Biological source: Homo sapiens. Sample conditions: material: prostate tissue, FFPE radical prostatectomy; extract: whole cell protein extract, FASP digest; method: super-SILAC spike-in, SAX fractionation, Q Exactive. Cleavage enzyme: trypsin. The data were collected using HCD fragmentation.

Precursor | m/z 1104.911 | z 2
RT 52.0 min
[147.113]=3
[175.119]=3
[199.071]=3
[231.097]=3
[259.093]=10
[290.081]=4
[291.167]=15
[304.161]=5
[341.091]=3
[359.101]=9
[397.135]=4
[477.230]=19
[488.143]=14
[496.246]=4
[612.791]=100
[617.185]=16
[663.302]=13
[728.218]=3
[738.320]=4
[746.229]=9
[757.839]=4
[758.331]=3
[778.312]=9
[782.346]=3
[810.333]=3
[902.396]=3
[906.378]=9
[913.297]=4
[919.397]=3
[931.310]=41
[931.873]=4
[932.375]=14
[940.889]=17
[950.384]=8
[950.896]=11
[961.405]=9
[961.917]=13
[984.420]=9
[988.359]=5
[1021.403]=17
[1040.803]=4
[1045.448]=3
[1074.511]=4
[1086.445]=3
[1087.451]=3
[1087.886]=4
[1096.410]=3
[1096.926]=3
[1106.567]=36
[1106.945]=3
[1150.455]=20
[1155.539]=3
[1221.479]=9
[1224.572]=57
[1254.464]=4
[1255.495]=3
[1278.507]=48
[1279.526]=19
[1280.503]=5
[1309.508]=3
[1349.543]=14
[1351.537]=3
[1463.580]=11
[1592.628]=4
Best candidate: (pyro)-QSC(cam)EEENAGAEDQDGEGEGSK
Confidence: very strong
Competing matches: nothing close
PTMs: cyclisation to pyroglutamate on the N-terminus and carbamidomethylation on C3 | Formula: C83H125N25O44S | Monoisotopic mass: 2207.8033 Da | Matched intensity: 41% | Order taken from the database: Q1-S2, Q13-E16, G17-E18, G19-S20
Peak assignments:
* 147.113 = y1+
* 199.071 = b2+
* 231.097 = int EE-CO
* 259.093 = int EE
* 290.081 = int C(cam)E
* 291.167 = y3+
* 341.091 = b3-H2O+
* 359.101 = b3+
* 477.230 = y5+
* 488.143 = b4+
* 617.185 = b5+
* 728.218 = b6-H2O+
* 746.229 = b6+
* 906.378 = y9+
* 913.297 = b8-H2O+
* 931.310 = b8+
* 1021.403 = y10+
* 1150.455 = y11+
* 1221.479 = y12+
* 1278.507 = y13+
* 1349.543 = y14+
* 1463.580 = y15+
* 1592.628 = y16+